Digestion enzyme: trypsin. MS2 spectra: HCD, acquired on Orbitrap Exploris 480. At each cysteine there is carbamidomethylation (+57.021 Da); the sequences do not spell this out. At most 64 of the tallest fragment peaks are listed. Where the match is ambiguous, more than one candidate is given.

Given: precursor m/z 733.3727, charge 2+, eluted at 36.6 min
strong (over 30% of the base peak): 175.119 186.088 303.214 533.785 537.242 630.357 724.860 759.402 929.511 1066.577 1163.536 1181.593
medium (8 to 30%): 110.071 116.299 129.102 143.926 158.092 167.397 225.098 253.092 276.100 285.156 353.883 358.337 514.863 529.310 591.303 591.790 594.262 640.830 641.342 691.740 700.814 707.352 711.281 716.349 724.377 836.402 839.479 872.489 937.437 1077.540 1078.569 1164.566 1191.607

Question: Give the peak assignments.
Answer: 175.119 is y1 | 303.214 is y2 | 529.310 is y4 | 630.357 is y5 | 759.402 is y6 | 872.489 is y7 | 929.511 is y8 | 1066.577 is y9 | 533.785 is y9 2+ | 1181.593 is y10 | 591.303 is y10 2+ | 640.830 is y11 2+ | 186.088 is b2 | 285.156 is b3 | 537.242 is b5 | 594.262 is b6 | 707.352 is b7 | 836.402 is b8 | 937.437 is b9 | 1163.536 is b11 | 1164.566 is y10-NH3 | 158.092 is a2 | 724.377 is precursor-H2O 2+ | 724.860 is precursor-NH3 2+ | 225.098 is DH-CO internal | 253.092 is DH internal | 110.071 is imm(H)

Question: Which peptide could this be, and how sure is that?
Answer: NAVDHGIETPEKR
Certainty: 0.99
Competing matches: none in contention

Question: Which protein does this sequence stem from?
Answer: Chemotaxis protein CheA (cheA1, Q1MLH1, Rhizobium johnstonii), residues 480 to 492 (other genes whose proteins hold it: 16).